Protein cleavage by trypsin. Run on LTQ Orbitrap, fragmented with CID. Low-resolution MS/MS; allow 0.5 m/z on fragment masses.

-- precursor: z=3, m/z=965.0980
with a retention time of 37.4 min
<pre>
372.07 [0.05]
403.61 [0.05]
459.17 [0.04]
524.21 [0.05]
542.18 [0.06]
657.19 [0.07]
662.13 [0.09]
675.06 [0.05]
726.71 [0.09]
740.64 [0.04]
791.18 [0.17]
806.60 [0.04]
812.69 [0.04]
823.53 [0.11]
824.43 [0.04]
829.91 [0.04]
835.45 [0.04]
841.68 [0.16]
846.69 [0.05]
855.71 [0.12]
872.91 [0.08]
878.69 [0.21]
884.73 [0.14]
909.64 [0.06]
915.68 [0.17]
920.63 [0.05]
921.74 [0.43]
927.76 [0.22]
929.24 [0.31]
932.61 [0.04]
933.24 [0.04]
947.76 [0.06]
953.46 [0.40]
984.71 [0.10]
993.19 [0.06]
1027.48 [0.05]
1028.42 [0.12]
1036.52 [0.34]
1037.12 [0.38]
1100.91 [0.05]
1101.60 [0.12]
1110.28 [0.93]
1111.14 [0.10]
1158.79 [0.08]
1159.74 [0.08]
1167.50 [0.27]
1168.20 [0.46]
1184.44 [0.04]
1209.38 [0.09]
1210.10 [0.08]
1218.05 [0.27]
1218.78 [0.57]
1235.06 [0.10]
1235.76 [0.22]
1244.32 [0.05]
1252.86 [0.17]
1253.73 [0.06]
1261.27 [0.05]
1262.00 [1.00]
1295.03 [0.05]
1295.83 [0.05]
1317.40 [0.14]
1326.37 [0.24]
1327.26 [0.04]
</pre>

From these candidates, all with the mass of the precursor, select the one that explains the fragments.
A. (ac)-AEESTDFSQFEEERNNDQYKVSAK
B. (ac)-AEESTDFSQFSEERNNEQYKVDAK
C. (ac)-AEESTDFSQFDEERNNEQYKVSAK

A.

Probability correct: 0.99
Identified fragments:
y7	823.53
y11++	662.13
y12++	726.71
y13++	791.18
y15++	929.24
y16++	993.19
y17++	1036.52
y18++	1110.28
y20++	1218.05
y21++	1262.00
y21+++	841.68
y22++	1326.37
y22+++	884.73
y23+++	927.76
b3	372.07
b4	459.17
b6	675.06
b10	1184.44
b15++	921.74
b21++	1295.03
b5-H2O	542.18
y19++ or b10-NH3	1167.50
y7 iso1	824.43